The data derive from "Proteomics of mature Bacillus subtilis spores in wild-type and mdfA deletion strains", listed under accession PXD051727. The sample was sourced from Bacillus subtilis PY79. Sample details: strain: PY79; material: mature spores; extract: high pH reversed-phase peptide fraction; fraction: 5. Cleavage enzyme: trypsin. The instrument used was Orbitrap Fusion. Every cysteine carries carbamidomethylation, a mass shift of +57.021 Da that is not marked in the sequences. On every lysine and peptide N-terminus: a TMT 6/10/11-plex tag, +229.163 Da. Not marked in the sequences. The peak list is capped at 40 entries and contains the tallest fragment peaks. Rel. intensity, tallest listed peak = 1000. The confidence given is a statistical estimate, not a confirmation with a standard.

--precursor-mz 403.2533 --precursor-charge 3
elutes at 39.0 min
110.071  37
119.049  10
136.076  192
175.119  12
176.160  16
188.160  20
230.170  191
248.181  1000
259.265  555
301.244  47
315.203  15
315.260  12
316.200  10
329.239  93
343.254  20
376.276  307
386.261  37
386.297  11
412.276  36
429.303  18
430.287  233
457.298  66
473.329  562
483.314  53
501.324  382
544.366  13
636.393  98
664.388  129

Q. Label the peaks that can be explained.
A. Y immonium = 136.08; intact tag = 230.17; a1 = 301.24; b1 = 329.24; y1 = 376.28; b2-H2O = 412.28; b2 = 430.29; y2 = 473.33; b3-H2O = 483.31; b3 = 501.32; y3 = 544.37; a4 = 636.39; b4 = 664.39

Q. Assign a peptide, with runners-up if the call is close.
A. VTAYAPK
Estimated probability: 99%

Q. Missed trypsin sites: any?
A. None present.